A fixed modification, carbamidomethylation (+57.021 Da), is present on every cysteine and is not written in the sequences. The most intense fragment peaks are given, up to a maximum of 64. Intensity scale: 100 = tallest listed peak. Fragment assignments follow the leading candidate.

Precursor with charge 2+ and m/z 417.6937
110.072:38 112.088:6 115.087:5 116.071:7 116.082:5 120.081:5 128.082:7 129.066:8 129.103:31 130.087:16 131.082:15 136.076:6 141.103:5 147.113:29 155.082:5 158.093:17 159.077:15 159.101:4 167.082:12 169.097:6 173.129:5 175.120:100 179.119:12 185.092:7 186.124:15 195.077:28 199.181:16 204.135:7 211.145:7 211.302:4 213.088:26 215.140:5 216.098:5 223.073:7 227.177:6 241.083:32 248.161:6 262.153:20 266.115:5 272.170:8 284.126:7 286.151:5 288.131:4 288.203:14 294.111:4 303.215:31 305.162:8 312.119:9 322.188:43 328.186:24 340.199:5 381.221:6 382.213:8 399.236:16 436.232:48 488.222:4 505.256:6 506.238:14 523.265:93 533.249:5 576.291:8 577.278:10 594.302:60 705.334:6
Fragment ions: immonium R-NH3 = 112.09; immonium F = 120.08; AS-CO internal = 131.08; y(1)-NH3 = 158.09; AS internal = 159.08; y(1) = 175.12; a(2) = 213.09; b(2)-H2O = 223.07; b(2) = 241.08; a(3) = 284.13; b(3)-H2O = 294.11; y(2)-NH3 = 305.16; b(3) = 312.12; y(2) = 322.19; y(3) = 436.23; y(4)-H2O = 505.26; y(4)-NH3 = 506.24; y(4) = 523.27; y(5)-H2O = 576.29; y(5)-NH3 = 577.28; y(5) = 594.30; y(6) = 705.33
Hits:
1) EE[-18.0106]ASNFR, 0.55
2) E[-18.0106]EASNFR, 0.35
Source protein: Proteasome subunit alpha type-3 (PSMA3, P25788)
Location: 94-100
Protein's organism: Homo sapiens

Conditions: The sample was sourced from Homo sapiens. Proteolysis was carried out with trypsin. Data were collected with HCD fragmentation on Q Exactive.